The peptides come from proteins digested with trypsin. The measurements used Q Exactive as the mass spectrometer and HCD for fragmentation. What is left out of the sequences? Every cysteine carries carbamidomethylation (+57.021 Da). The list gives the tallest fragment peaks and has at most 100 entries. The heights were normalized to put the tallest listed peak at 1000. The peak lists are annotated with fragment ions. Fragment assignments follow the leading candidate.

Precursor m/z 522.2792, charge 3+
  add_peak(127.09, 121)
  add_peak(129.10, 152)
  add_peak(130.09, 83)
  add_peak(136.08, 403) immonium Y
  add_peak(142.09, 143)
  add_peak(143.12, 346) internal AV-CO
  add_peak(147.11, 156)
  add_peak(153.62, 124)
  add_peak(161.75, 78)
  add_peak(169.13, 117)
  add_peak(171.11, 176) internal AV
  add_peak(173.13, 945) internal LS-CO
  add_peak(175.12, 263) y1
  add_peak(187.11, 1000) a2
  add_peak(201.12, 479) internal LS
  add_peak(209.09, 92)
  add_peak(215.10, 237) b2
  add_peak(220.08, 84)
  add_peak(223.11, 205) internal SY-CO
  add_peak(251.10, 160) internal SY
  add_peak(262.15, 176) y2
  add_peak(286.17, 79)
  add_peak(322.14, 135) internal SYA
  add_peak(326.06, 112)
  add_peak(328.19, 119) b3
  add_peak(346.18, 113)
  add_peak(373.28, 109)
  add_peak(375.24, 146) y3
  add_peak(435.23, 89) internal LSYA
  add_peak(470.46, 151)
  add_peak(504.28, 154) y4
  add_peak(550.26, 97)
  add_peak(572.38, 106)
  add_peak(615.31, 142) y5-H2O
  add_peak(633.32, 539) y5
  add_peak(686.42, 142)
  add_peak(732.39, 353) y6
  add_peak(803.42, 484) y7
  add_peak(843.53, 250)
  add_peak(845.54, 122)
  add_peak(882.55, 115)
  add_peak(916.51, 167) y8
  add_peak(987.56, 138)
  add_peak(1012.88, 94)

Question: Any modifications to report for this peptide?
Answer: No.

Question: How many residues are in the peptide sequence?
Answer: Residues: 14.

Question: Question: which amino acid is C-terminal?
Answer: Arginine (R)

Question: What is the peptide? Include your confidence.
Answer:
1) DVLSYAIAVEELSR	99%

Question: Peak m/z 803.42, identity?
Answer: mz=803.42; ion=y7; description=the last 7 residues (AVEELSR), charge 1+

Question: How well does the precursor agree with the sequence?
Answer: The expected m/z is 522.2788, making the error +0.9 ppm.